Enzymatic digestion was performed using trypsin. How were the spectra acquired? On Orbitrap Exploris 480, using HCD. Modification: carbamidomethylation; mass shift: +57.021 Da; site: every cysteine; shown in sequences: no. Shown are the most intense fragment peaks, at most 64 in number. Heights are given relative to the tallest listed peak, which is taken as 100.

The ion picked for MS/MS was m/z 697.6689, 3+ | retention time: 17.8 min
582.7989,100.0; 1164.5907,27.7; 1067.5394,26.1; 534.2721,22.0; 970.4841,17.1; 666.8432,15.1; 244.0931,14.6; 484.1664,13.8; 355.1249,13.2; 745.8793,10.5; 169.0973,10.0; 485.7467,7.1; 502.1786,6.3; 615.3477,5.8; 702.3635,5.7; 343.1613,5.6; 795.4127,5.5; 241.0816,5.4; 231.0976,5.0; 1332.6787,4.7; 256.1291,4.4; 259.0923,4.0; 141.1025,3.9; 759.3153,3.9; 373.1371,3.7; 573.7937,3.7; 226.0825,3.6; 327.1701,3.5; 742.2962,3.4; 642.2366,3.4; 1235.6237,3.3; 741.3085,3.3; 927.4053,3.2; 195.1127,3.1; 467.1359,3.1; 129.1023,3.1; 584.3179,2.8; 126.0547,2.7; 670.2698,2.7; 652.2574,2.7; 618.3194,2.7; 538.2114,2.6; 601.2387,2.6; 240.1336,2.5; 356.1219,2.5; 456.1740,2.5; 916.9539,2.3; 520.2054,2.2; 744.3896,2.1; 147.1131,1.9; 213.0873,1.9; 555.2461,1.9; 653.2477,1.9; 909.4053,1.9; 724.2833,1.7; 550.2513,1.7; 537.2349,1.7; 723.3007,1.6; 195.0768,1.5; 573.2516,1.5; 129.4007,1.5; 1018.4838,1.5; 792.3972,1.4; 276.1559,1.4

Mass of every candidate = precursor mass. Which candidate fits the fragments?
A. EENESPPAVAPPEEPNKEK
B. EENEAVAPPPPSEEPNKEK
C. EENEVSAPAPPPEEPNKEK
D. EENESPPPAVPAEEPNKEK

Answer C: EENEVSAPAPPPEEPNKEK.

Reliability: 0.99
Peak annotations: {"y1-18": 129.1023, "internal AP-28": 141.1025, "y1": 147.1131, "internal AP": 169.0973, "internal PP": 195.1127, "internal EN-18": 226.0825, "a2": 231.0976, "internal APA": 240.1336, "b2-18": 241.0816, "internal EN": 244.0931, "internal SAP": 256.1291, "b2": 259.0923, "y2": 276.1559, "internal NEV": 343.1613, "b3-18": 355.1249, "b3": 373.1371, "b4-18": 484.1664, "y8^2": 485.7467, "b4": 502.1786, "y9^2": 534.2721, "internal PPPEE": 550.2513, "y10-18^2": 573.7937, "y10^2": 582.7989, "y5": 615.3477, "y11^2": 618.3194, "y12^2": 666.8432, "b6-18": 670.2698, "y13^2": 702.3635, "b7-18": 741.3085, "b7-17": 742.2962, "y6": 744.3896, "y14^2": 745.8793, "b7": 759.3153, "y15^2": 795.4127, "y17^2": 916.9539, "b9": 927.4053, "y8": 970.4841, "y9": 1067.5394, "y10": 1164.5907, "y11": 1235.6237, "y12": 1332.6787}